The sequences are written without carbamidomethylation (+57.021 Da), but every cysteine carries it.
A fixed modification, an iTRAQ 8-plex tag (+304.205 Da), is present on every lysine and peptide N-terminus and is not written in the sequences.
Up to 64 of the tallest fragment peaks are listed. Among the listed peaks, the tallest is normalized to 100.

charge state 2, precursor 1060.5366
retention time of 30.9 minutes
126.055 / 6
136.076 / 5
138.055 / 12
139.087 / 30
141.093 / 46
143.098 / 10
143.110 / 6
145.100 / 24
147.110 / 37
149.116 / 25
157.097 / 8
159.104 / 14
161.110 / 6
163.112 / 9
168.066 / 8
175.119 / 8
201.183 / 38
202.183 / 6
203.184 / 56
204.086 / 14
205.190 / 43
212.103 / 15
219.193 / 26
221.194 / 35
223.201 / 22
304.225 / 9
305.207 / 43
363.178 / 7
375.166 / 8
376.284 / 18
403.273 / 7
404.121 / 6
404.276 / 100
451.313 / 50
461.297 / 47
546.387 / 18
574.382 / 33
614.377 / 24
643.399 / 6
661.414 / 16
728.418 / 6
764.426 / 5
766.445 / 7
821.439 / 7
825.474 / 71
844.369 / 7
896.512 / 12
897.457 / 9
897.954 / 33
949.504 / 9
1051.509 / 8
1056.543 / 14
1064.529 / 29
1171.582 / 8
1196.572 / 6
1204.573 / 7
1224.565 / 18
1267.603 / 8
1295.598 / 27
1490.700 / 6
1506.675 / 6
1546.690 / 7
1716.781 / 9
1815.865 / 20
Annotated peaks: 404.276 b1; 825.474 y4; 451.313 y1; 461.297 b2; 574.382 b3; 1064.529 b7; 1295.598 b9; 614.377 y2; 1224.565 b8; 546.387 a3; 376.284 a1; 661.414 b4; 212.103 PN internal; 1056.543 y6; 896.512 y5; 1716.781 y12; 949.504 b6; 375.166 PNY internal; 1171.582 y7; 1051.509 parent-H2O^2; 1267.603 a9; 1546.690 y10; 821.439 b5; 1506.675 b11; 404.121 CQD internal; 728.418 y3; 643.399 b4-H2O; 136.076 immonium Y
Candidate: VGLSCQDCAPNYK
How sure: high
Mods: only the fixed ones
Molecular formula: C76[13C]14H146N24[15N]2O28S2
Theoretical neutral mass: 2119.0652 Da
Error: -3.1 ppm
Explained intensity: 47%
Bonds covered: 12 of 12
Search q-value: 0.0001
Specificity: one end was not made by the enzyme
Residues the ladder does not order: none

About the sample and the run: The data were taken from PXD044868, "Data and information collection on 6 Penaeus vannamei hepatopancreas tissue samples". The biological source of the sample is Penaeus vannamei. The protease here was trypsin. What were the spectra measured on? Q Exactive HF.